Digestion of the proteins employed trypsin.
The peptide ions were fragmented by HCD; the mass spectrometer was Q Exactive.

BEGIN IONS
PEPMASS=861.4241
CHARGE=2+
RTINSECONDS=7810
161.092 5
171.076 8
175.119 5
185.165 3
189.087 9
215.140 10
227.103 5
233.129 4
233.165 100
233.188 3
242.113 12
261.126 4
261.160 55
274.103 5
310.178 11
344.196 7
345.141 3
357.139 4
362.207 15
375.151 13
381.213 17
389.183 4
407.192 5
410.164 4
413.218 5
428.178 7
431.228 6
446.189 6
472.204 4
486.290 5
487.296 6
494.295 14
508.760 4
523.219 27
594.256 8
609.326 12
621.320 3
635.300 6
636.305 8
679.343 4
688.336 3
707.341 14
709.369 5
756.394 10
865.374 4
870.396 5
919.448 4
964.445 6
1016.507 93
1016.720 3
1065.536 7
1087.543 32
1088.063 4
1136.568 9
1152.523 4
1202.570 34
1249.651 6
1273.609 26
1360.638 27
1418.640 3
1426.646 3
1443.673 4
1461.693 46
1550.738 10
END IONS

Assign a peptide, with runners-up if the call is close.
FITSADAPYFDIAYK
Match probability: 0.99

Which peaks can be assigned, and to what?
161.092 internal-TS-28
171.076 internal-TS-18
189.087 internal-TS
215.140 internal-IT
233.165 a2
261.160 b2
274.103 internal-SAD
310.178 y2
344.196 b3-18
345.141 internal-SADA
362.207 b3
375.151 internal-TSAD
381.213 y3
431.228 b4-18
494.295 y4
508.760 y8^2
523.219 internal-PYFD
609.326 y5
635.300 b6
636.305 internal-PYFDI
688.336 b7-18
707.341 internal-PYFDIA
756.394 y6
919.448 y7
1016.507 y8
1087.543 y9
1202.570 y10
1273.609 y11
1360.638 y12
1443.673 y13-18
1461.693 y13

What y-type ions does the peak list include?
y2, y3, y4, y5, y6, y7, y8, y9, y10, y11, y12 and y13.

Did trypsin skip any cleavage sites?
Missed cleavages: none.

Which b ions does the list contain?
b2, b3 and b6.